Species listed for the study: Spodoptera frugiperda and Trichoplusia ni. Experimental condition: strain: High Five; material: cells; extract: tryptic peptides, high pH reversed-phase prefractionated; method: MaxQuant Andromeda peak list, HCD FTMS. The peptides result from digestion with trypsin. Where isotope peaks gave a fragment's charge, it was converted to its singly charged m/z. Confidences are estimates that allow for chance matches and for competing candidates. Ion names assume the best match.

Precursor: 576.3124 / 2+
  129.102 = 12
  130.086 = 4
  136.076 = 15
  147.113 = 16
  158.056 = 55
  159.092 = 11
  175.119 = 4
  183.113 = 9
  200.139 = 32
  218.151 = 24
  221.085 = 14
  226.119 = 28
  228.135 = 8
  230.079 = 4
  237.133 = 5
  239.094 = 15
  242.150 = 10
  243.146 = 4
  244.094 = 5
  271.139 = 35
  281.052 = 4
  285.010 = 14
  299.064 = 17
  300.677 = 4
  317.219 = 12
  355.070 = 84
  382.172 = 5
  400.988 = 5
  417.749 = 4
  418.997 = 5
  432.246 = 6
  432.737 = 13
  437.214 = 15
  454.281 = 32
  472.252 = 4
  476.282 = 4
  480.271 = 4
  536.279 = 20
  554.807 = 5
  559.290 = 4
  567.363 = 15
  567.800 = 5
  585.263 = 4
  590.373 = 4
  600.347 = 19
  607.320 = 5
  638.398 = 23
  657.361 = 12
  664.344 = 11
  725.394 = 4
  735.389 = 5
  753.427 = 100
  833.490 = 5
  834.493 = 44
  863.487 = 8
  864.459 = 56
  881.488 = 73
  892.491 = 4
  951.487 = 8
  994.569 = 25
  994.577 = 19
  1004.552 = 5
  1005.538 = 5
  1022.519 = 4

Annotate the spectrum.
147.113: y1
218.151: y2
317.219: y3
454.281: y4
567.363: y5
638.398: y6
753.427: y7
881.488: y8
994.569: y9
158.056: b1
271.139: b2
585.263: b5
129.102: y1-H2O
130.086: y1-NH3
200.139: y2-H2O
864.459: y8-NH3
432.246: y8-H2O++
432.737: y8-NH3++
382.172: b3-NH3
243.146: a2
567.800: p-NH3++
237.133: internal-HV
242.150: internal-LQ
244.094: internal-QD
437.214: internal-DALH

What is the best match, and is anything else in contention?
{"[+43.0058]-NLQDALHVAK": "very likely, 90%"}

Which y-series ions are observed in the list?
y1, y2, y3, y4, y5, y6, y7, y8 and y9.

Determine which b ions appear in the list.
b1, b2 and b5.

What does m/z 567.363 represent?
mz=567.363; ion=y5; description=the last 5 residues (LHVAK), charge 1+